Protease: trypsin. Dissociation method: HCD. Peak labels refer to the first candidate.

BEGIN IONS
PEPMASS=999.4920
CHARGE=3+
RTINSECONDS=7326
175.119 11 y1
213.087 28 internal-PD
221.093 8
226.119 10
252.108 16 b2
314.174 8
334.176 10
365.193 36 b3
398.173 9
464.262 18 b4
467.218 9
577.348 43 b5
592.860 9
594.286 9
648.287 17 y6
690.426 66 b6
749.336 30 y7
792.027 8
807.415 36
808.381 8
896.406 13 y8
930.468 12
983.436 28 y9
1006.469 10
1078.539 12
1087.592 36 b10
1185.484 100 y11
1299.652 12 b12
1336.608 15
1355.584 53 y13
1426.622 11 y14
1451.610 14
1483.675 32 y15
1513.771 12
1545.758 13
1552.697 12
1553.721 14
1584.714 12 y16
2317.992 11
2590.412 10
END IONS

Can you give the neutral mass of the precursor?
2995.454 Da, the result of (m/z minus 1.00728) times 3.

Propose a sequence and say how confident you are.
NHIVLLPDANPDLTGAGISDSFTGC[Carbamidomethyl]AGQR - secure

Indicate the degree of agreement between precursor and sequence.
Error in ppm: +2.8 (calculated m/z 999.4892).